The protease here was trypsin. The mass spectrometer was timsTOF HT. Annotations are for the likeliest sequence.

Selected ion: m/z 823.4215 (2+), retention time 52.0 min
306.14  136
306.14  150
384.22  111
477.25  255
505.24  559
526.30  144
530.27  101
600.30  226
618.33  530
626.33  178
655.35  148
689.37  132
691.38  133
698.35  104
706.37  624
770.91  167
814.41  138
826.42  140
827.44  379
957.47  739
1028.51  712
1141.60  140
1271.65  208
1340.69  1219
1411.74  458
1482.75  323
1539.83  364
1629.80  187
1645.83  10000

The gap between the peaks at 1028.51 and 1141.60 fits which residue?
Observed difference: 113.09. Matching residue: leucine or isoleucine (L/I). Residue mass: 113.08.

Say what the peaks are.
- 957.47: y8
- 1028.51: y9 +A
- 1141.60: y10 +I
- 1340.69: y12 +AQ
- 1411.74: y13 +A
- 706.37: y13^2
- 1482.75: y14 +A
- 306.14: b3 +YAA
- 505.24: b5 +AQ
- 618.33: b6 +I
- 689.37: b7 +A
- 626.33: y11-H2O^2
- 477.25: a5
- 814.41: precursor-H2O^2
- 1645.83: precursor
- 384.22: AAQI internal

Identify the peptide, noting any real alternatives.
#1 YAAAQIAMTAESYKK, near certain

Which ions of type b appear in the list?
b3, b5, b6 and b7.

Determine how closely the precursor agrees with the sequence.
The calculated m/z equals 823.4163; accordingly, the error equals +6.3 ppm.

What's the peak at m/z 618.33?
m/z 618.33 is due to b6, that is, the first 6 residues (YAAAQI), charge 1+.